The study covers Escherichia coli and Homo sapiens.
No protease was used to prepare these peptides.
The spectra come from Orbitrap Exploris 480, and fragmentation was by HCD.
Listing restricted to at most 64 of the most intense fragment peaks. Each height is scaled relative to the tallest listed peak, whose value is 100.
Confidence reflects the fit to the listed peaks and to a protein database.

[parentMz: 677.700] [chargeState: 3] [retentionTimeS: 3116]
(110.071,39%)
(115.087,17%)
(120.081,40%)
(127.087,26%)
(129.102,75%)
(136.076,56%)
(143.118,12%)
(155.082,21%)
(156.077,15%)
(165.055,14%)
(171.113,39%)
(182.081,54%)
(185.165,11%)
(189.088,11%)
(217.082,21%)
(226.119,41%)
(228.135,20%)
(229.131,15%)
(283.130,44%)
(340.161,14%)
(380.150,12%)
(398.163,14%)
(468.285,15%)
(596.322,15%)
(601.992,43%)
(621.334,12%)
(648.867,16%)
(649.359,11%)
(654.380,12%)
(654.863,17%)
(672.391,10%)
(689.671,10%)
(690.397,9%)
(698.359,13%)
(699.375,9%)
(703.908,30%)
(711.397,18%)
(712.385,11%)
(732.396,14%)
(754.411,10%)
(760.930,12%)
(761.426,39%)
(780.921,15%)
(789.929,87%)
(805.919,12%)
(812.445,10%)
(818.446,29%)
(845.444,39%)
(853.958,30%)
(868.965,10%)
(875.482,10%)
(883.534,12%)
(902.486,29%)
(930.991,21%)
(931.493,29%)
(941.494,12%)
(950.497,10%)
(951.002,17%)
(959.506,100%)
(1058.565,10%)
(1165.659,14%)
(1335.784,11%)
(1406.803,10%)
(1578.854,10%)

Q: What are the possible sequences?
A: IGGPQGDAGLTGRKIIVDTY (99%)

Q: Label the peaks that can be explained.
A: {"182.081": "y1", "283.130": "y2", "1165.659": "y10", "1406.803": "y13", "703.908": "y13^2", "1578.854": "y15", "789.929": "y15^2", "853.958": "y16^2", "902.486": "y17^2", "601.992": "y17^3", "930.991": "y18^2", "959.506": "y19^2", "171.113": "b2", "228.135": "b3", "711.397": "b15^2", "380.150": "y3-H2O", "780.921": "y15-H2O^2", "845.444": "y16-NH3^2", "950.497": "y19-H2O^2", "951.002": "y19-NH3^2", "143.118": "a2", "127.087": "int. GP-CO", "155.082": "int. GP", "189.088": "int. DT-CO", "217.082": "int. DT", "226.119": "int. PQ", "340.161": "int. GGPQ", "136.076": "immonium Y", "931.493": "y18^2+i"}